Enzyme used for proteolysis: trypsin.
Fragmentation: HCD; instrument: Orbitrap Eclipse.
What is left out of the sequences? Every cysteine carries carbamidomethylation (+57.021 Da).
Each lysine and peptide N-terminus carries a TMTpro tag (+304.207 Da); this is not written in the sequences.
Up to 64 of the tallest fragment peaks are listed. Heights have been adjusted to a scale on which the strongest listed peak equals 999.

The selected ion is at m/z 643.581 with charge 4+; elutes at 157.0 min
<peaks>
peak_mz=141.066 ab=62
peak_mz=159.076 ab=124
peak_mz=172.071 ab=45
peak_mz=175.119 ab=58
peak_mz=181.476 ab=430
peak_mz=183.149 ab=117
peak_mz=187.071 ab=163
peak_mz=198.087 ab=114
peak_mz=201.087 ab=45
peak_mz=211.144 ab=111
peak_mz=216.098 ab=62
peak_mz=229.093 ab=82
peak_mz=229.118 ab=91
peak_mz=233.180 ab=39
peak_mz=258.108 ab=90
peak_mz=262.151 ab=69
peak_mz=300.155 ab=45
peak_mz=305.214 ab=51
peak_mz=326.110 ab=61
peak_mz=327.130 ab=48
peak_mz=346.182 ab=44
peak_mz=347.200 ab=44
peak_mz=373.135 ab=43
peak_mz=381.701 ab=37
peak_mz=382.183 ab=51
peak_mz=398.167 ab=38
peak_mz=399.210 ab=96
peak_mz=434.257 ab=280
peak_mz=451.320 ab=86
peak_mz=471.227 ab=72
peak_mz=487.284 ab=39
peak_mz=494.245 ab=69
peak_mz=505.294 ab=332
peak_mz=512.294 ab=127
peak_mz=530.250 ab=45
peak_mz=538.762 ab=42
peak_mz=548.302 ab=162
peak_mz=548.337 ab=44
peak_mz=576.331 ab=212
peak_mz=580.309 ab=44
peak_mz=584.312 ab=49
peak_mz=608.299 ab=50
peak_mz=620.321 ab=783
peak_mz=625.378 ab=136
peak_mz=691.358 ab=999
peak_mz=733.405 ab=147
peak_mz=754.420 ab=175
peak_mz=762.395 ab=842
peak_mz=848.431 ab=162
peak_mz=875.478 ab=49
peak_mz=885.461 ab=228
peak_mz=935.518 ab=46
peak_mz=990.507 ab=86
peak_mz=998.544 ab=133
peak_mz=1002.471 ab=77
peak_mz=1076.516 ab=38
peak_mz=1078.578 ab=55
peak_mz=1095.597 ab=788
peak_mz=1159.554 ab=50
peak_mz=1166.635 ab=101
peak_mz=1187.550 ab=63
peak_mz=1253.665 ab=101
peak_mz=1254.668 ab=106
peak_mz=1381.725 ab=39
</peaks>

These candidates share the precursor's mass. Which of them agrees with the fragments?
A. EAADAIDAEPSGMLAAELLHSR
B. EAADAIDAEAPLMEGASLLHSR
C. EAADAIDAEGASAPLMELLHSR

Which one? C, EAADAIDAEGASAPLMELLHSR. How many b and y ions match? 14 for A, 13 for B and 20 for C.

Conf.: 99%
What each peak is: int. AS-H2O = 141.066, int. AS = 159.076, y1 = 175.119, int. PL-CO = 183.149, int. AD = 187.071, int. GAS-H2O = 198.087, int. AE = 201.087, int. PL = 211.144, int. GAS = 216.098, int. ID = 229.118, int. AAD = 258.108, y2 = 262.151, int. DAI = 300.155, whole tag = 305.214, int. DAEG = 373.135, y3-NH3 = 382.183, y3 = 399.210, b1 = 434.257, int. PLME = 471.227, b2-H2O = 487.284, b2 = 505.294, y4 = 512.294, y9++ = 548.302, a3 = 548.337, b3 = 576.331, int. PLMEL = 584.312, y5 = 625.378, b4 = 691.358, y6 = 754.420, b5 = 762.395, b6 = 875.478, y7 = 885.461, b7 = 990.507, y8 = 998.544, y9-NH3 = 1078.578, y9 = 1095.597, y10 = 1166.635, y11 = 1253.665, y11 M+1 = 1254.668, y13 = 1381.725